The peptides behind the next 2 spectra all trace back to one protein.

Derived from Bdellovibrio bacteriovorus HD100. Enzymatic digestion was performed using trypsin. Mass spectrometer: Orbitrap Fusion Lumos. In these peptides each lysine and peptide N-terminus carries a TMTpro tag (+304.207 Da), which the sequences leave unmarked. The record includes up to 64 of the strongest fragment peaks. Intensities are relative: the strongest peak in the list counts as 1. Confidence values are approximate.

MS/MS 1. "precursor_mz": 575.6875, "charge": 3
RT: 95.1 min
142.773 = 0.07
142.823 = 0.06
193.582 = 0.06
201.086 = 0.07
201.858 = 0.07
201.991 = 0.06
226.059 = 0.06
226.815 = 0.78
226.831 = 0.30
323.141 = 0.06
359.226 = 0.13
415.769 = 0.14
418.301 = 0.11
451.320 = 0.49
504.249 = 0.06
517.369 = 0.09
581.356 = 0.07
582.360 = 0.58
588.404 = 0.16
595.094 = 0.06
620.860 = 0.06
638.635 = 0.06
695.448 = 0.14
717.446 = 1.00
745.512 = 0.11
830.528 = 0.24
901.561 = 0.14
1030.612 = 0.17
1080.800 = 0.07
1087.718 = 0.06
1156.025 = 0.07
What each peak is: y1 +K (451.320), y2 +M (582.360), y3 +L (695.448), b1 +I (418.301), b2 +V (517.369), b3 +A (588.404), b4 +E (717.446), b5 +L (830.528), b6 +A (901.561), b7 +E (1030.612), internal AE (201.086)
Sequence: IVAELAELMK
Match probability: 99%
Also possible: n/a

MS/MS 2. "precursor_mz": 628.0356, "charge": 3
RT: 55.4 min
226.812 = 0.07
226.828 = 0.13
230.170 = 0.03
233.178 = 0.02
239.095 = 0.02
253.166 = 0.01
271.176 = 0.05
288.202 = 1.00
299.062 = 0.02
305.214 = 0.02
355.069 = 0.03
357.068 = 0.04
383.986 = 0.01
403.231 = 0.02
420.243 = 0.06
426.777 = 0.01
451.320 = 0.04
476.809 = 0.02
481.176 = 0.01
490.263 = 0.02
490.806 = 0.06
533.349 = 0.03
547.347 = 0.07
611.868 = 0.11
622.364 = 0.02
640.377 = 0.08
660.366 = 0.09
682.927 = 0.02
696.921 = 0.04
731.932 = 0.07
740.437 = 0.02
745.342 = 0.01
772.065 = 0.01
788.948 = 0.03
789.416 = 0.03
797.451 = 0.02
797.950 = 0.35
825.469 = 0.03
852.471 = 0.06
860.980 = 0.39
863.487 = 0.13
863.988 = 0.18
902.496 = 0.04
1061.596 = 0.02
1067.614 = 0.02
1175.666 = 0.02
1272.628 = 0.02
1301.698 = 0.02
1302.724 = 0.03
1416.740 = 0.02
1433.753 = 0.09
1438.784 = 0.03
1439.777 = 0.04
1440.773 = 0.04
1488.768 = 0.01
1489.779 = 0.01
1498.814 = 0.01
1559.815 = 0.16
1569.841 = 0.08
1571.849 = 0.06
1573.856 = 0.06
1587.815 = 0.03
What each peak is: y2 +IR (288.202), y3 +D (403.231), y4 +S (490.263), y6 +GI (660.366), y7 +E (789.416), y8 +I (902.496), y10 2+ +KQ (731.932), b1 +D (420.243), b2 2+ +K (426.777), b3 2+ +Q (490.806), b4 2+ +I (547.347), b5 2+ +E (611.868), b6 2+ +G (640.377), b7 2+ +I (696.921), b8 2+ +S (740.437), b9 2+ +D (797.950), y2-NH3 (271.176), b9-H2O 2+ (788.948), p-NH3 3+ (622.364), tag ion (305.214)
Sequence: DKQIEGISDIR
Match probability: 99%
Also possible: n/a

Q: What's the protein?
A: DNA gyrase subunit A (gyrA, Q6MRR7).

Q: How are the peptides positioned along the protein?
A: DKQIEGISDIR (283-293), IVAELAELMK (441-450).

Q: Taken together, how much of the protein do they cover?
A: Sequence coverage is 3% (21 of 827 residues).